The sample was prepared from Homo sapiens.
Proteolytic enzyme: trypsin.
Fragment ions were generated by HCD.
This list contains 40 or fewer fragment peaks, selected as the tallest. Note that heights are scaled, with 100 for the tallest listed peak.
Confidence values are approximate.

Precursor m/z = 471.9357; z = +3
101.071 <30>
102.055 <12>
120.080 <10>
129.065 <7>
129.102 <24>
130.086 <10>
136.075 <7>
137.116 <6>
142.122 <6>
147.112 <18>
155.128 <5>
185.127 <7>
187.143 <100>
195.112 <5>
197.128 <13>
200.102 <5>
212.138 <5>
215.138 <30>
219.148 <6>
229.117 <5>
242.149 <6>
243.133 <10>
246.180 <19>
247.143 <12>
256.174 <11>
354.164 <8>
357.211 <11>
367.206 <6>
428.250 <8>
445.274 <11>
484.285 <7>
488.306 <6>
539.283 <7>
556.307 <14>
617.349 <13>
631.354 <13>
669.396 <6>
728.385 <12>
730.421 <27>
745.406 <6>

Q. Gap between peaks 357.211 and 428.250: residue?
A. The spacing comes out at 71.039. That corresponds to alanine (A), residue mass 71.037.

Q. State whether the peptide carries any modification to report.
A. Yes. Present: deamidation on Q10.

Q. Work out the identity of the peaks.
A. [(101.071, "Q immonium"), (102.055, "E immonium"), (129.102, "y(1)-H2O"), (130.086, "y(1)-NH3"), (147.112, "y(1)"), (246.180, "y(2)"), (357.211, "b(3)"), (428.250, "b(4)"), (488.306, "y(4)"), (539.283, "b(5)-NH3"), (556.307, "b(5)"), (617.349, "y(5)"), (669.396, "b(6)"), (728.385, "y(6)-NH3"), (745.406, "y(6)")]

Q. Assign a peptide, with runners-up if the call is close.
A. KVEAQLQELQ[Deamidated]VK
Est. probability: 99%